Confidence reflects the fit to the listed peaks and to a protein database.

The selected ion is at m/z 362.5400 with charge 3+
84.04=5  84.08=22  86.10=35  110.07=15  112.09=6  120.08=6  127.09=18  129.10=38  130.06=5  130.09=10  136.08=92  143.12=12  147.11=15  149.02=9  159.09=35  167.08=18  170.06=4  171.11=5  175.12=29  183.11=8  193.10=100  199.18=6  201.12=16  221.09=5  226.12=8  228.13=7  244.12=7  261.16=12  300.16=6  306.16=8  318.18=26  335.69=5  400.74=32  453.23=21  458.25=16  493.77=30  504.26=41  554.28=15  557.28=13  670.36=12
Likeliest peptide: VADLIQRDR
Certainty: confident
Competing matches: n/a
Modified residues: none | Calculated monoisotopic mass: 1084.5989 Da | Precursor mass error: -0.7 ppm | Share of listed intensity explained: 26% | Residues whose order the peaks leave open: L4-D8
Assignments:
84.04	imm(Q-NH3)
86.10	imm(L/I)
112.09	imm(R-NH3)
143.12	a2
171.11	b2
175.12	y1
300.16	ADL internal
400.74	y6²⁺
458.25	y7²⁺
493.77	y8²⁺
557.28	y4-NH3
670.36	y5-NH3

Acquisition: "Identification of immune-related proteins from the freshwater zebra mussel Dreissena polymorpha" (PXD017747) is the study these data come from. Organism(s): Dreissena polymorpha. Digest: trypsin. MS/MS acquired on Q Exactive HF.